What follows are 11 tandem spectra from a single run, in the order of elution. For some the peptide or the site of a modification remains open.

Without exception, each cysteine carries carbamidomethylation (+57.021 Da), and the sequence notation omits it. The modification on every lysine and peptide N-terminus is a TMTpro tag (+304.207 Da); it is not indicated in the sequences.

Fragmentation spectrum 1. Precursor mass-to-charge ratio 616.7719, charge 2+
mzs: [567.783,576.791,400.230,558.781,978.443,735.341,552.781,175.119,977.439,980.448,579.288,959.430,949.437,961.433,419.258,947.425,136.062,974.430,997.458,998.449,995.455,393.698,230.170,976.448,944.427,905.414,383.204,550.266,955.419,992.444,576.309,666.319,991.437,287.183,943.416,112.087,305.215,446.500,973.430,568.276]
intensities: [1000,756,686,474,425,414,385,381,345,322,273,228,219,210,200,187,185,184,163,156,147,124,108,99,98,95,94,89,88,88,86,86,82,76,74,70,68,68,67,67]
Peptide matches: {"NCSS(ph)PQR": "highly likely"}
Peak identities: 567.783 [precursor-H3PO4++], 400.230 [y3+], 735.341 [b4-H3PO4+], 175.119 [y1+], 579.288 [b2+], 419.258 [b1+], 383.204 [y3-NH3+], 666.319 [b3+], 112.087 [immonium R-NH3], 305.215 [tag ion]

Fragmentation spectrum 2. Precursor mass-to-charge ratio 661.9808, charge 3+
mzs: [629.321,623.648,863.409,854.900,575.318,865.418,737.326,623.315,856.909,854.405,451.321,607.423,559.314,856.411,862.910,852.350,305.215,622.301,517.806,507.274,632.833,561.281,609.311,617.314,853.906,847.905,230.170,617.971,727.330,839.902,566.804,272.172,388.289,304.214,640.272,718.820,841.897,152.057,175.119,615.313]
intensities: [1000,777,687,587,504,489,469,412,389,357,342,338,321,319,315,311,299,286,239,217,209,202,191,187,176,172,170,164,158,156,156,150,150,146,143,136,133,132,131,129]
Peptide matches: {"SDDDDRS(ph)SDRK": "about even", "SDDDDRSS(ph)DRK": "about even"}
Too few site-determining ions to place the modification firmly.
Peak identities for the leading candidate: 629.321 [precursor-H3PO4+++], 575.318 [y7-H3PO4++], 737.326 [b4+], 451.321 [y1+], 607.423 [y2+], 852.350 [b5+], 305.215 [tag ion], 622.301 [b3+], 517.806 [y6-H3PO4++], 507.274 [b2+], 632.833 [y8-H3PO4++], 304.214 [y2++], 640.272 [b9-H3PO4++]

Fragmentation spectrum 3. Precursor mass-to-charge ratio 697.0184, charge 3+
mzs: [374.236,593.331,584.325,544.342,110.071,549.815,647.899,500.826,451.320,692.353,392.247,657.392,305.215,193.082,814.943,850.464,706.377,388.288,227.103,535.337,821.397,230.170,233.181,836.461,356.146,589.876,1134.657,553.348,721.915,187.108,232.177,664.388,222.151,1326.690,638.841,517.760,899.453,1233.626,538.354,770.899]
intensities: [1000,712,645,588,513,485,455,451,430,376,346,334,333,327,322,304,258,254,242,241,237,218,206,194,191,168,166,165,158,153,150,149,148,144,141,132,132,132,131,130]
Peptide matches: {"S(ph)PPKSPEEEGAVSS": "highly likely"}
Peak identities: 593.331 [b5++], 584.325 [b5-H2O++], 544.342 [b5-H3PO4++], 549.815 [b4++], 500.826 [b4-H3PO4++], 657.392 [b7-H3PO4++], 305.215 [tag ion], 193.082 [y2+], 814.943 [b10-H3PO4++], 850.464 [b11-H3PO4++], 706.377 [b7++], 227.103 [PE internal], 356.146 [PEE internal], 721.915 [b8-H3PO4++], 187.108 [VS internal], 899.453 [b11++], 770.899 [b8++]

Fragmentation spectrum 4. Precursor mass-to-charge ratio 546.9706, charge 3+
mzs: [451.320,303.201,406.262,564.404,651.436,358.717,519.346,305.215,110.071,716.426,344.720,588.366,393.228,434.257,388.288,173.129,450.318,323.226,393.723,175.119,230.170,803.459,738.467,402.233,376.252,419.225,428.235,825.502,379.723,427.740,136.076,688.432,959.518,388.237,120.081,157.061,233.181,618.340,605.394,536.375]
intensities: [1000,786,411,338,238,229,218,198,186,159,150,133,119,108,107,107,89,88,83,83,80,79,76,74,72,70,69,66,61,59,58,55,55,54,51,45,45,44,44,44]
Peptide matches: {"TIS(ph)QSSSLK": "almost certain"}
Peak identities: 451.320 [y1+], 406.262 [b1+], 564.404 [y2+], 651.436 [y3+], 519.346 [b2+], 305.215 [tag ion], 716.426 [b4-H3PO4+], 588.366 [b3-H3PO4+], 803.459 [b5-H3PO4+], 738.467 [y4+], 825.502 [y5+]

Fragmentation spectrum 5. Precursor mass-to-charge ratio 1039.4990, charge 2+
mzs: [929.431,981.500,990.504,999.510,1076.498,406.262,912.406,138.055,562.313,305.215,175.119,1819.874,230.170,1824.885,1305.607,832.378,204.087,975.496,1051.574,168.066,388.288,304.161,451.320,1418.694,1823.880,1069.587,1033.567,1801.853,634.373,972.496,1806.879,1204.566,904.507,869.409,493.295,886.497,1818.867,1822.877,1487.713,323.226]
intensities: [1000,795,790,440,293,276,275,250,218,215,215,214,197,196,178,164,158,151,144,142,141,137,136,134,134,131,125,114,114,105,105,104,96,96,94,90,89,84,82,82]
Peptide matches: {"TSS(ph)LTQFPPSQSEER": "highly likely"}
Peak identities: 929.431 [y8+], 990.504 [precursor-H3PO4++], 1076.498 [y9+], 406.262 [b1+], 912.406 [y8-NH3+], 562.313 [b3-H3PO4+], 305.215 [tag ion], 175.119 [y1+], 1305.607 [y11+], 832.378 [y7+], 1051.574 [b7-H3PO4+], 304.161 [y2+], 1418.694 [y12+], 1204.566 [y10+], 904.507 [b6-H3PO4+], 493.295 [b2+], 1487.713 [y13-H3PO4+]

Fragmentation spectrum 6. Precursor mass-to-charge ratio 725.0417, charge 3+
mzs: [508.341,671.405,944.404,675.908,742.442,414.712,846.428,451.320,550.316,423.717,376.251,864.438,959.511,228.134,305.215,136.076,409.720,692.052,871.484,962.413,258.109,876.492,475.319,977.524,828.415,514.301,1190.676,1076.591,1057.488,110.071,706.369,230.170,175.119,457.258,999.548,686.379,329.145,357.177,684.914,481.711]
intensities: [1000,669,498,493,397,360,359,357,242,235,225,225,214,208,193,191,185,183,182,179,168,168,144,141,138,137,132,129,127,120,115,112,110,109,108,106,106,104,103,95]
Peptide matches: {"ASSS(ph)SGTIVQEAYGK": "about even", "ASSSS(ph)GTIVQEAYGK": "about even"}
Too few site-determining ions to place the modification firmly.
Peak identities for the leading candidate: 508.341 [y2+], 671.405 [y3+], 944.404 [b7-H2O+], 742.442 [y4+], 451.320 [y1+], 550.316 [b3+], 376.251 [b1+], 864.438 [b7-H3PO4+], 228.134 [VQ internal], 305.215 [tag ion], 136.076 [immonium Y], 871.484 [y5+], 962.413 [b7+], 258.109 [QE internal], 977.524 [b8-H3PO4+], 1076.591 [b9-H3PO4+], 1057.488 [b8-H2O+], 706.369 [b5-H3PO4+], 999.548 [y6+], 329.145 [QEA internal], 357.177 [VQE internal]

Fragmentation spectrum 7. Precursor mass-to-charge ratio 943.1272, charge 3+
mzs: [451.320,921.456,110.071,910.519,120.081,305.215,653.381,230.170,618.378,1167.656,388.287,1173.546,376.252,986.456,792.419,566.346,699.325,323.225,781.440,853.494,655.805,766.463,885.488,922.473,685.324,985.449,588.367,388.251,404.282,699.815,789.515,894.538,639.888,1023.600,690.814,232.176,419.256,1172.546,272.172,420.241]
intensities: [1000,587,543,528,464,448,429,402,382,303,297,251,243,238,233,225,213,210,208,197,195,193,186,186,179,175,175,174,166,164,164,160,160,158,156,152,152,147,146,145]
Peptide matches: {"ASTNNESS(ph)NHSFGSLGSLSDK": "less likely", "ASTNNESSNHS(ph)FGSLGSLSDK": "less likely", "ASTNNES(ph)SNHSFGSLGSLSDK": "less likely"}
Too few site-determining ions to place the modification firmly.
Peak identities for the leading candidate: 451.320 [y1+], 921.456 [b6+], 110.071 [immonium H], 910.519 [y6+], 120.081 [immonium F], 305.215 [tag ion], 653.381 [y3+], 1167.656 [y9+], 376.252 [b1+], 792.419 [b5+], 566.346 [y2+], 853.494 [y5+], 766.463 [y4+], 1023.600 [y7+]

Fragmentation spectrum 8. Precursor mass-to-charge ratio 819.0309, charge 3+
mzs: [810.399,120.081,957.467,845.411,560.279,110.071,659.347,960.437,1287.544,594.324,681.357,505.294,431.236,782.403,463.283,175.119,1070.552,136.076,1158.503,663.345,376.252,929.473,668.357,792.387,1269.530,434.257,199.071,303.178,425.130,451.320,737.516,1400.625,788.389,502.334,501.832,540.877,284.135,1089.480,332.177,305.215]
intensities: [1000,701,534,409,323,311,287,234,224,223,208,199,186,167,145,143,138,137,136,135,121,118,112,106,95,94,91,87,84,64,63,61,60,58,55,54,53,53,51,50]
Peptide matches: {"ASMSEFLES(ph)EDGEVEQQR": "almost certain"}
Peak identities: 810.399 [b5+], 120.081 [immonium F], 957.467 [b6+], 845.411 [y7+], 560.279 [y4+], 659.347 [y5+], 960.437 [y8+], 1287.544 [y11-H3PO4+], 594.324 [b3+], 681.357 [b4+], 431.236 [y3+], 782.403 [a5+], 463.283 [b2+], 175.119 [y1+], 1070.552 [b7+], 1158.503 [y10-H3PO4+], 663.345 [b4-H2O+], 376.252 [b1+], 929.473 [a6+], 792.387 [b5-H2O+], 303.178 [y2+], 1400.625 [y12-H3PO4+], 788.389 [y6+], 1089.480 [y9+], 305.215 [tag ion]

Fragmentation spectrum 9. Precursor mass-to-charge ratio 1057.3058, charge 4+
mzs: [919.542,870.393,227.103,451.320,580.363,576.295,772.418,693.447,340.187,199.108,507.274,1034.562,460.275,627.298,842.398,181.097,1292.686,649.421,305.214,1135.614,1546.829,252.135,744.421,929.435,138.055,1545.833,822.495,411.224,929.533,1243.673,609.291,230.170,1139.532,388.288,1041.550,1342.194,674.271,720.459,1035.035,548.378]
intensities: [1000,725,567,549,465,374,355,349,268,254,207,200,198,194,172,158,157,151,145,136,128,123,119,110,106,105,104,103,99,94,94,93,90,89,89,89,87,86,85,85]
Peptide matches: {"SDS(ph)PVPTAPTSGGPKPSTASAVPELATDPELEK": "highly likely"}
Peak identities: 919.542 [y5+], 870.393 [b5+], 227.103 [PE internal], 451.320 [y1+], 580.363 [y2+], 576.295 [b3-H3PO4+], 772.418 [b5-H3PO4+], 693.447 [y3+], 340.187 [PEL internal], 199.108 [PT internal], 507.274 [b2+], 1034.562 [y6+], 460.275 [y5++], 627.298 [PELATD internal], 842.398 [a5+], 181.097 [PT-H2O internal], 305.214 [tag ion], 1135.614 [y7+], 1546.829 [y11+ iso1], 1545.833 [y11+], 822.495 [y4+], 411.224 [PELA internal], 1139.532 [b8+], 1041.550 [b8-H3PO4+], 674.271 [b3+]

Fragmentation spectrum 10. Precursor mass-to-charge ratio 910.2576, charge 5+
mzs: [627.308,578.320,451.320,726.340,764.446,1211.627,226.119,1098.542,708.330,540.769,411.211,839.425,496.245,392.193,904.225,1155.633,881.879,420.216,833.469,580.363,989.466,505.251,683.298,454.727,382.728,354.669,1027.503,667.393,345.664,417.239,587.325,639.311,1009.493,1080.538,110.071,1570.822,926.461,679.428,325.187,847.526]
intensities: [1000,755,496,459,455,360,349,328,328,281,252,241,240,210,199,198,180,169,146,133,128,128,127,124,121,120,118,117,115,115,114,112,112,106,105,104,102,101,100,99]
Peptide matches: {"SCSSISTALPQVNEDLVSLPHQLPEASEPPQS(ph)PSEK": "highly likely"}
Peak identities: 627.308 [y8++], 578.320 [y8-H3PO4++], 451.320 [y1+], 726.340 [b4+], 764.446 [y4+], 1211.627 [b9+], 226.119 [PQ internal], 1098.542 [b8+], 708.330 [b4-H2O+], 839.425 [b5+], 1155.633 [y8-H3PO4+], 833.469 [y5-H3PO4+], 580.363 [y2+], 683.298 [PQVNED internal], 382.728 [y4++], 1027.503 [b7+], 667.393 [y3+], 417.239 [y5-H3PO4++], 639.311 [b3+], 1009.493 [b7-H2O+], 1080.538 [y26+++], 110.071 [immonium H], 926.461 [b6+], 325.187 [PQV internal]

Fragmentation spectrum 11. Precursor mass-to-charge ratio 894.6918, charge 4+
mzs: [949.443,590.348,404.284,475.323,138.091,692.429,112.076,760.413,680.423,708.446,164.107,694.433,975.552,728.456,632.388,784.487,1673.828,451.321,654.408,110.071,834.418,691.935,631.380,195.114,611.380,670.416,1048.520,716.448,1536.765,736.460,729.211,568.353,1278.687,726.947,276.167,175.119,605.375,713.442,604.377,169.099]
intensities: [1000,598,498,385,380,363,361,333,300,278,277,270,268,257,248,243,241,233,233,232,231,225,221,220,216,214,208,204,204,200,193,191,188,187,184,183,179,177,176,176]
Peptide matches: {"VADEDDVDNEEAALLHEEATMTIEELLTR": "highly likely"}
Peak identities: 949.443 [b6+], 590.348 [b3+], 404.284 [b1+], 475.323 [b2+], 110.071 [immonium H], 834.418 [b5+], 631.380 [y5+], 1048.520 [b7+], 276.167 [y2+], 175.119 [y1+]

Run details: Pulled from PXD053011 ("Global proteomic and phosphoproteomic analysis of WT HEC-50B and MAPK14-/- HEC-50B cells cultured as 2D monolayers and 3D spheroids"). Taxon: Homo sapiens. Conditions of this sample: strain: HEC-50B; material: cells; time: 12 days culture; extract: phosphopeptides (Fe-NTA enrichment); mixed conditions: wild type and MAPK14 knockout, 2D monolayer and 3D spheroid; fraction: 4. Proteins were digested with trypsin. Instrument = Orbitrap Exploris 480; fragmentation = HCD.